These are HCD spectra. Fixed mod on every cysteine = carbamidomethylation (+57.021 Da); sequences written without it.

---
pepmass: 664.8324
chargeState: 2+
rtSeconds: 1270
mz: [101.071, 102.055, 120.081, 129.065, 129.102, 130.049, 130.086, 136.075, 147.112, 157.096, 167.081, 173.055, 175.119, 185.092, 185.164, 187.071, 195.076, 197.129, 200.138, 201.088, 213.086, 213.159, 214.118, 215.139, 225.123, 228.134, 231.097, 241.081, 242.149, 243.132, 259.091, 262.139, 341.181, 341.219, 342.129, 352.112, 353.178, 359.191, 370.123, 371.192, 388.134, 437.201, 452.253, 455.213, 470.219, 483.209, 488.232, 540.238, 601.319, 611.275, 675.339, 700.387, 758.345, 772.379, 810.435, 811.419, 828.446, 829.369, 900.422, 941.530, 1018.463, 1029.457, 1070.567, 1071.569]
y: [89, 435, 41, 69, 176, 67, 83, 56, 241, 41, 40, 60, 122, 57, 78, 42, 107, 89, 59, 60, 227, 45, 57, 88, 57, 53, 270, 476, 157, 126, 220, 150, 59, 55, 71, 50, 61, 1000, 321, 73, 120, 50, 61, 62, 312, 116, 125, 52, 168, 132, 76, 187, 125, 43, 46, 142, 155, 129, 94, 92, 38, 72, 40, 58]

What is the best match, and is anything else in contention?
1) EEELQVIQ[+0.9840]PDK	99%

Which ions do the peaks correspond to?
101.071: imm. Q
102.055: a1
129.102: y1-H2O
130.086: y1-NH3
147.112: y1
185.092: int. PD-CO
185.164: int. VI-CO
200.138: int. QV-CO
213.086: int. PD
213.159: int. VI
215.139: int. EL-CO
225.123: int. EL-H2O
228.134: int. QV
231.097: a2
241.081: b2-H2O
242.149: int. LQ
243.132: int. EL
259.091: b2
262.139: y2
341.181: y3-H2O
341.219: int. LQV
342.129: int. Q[+0.9840]PD
353.178: int. ELQ-H2O
359.191: y3
370.123: b3-H2O
371.192: int. ELQ
388.134: b3
455.213: int. IQ[+0.9840]PD
470.219: y4-H2O
483.209: b4-H2O
488.232: y4
601.319: y5
611.275: b5-H2O
700.387: y6
810.435: y7-H2O
811.419: y7-NH3
828.446: y7
941.530: y8
1070.567: y9

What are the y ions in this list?
y1, y2, y3, y4, y5, y6, y7, y8 and y9.

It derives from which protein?
Tyrosine-protein phosphatase non-receptor type substrate 1 (SIRPA, P78324), residues 31 to 41 (shared; other genes: 1).

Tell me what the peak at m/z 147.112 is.
You are looking at y1 at m/z 147.112, which corresponds to the last residue (K), charge 1+.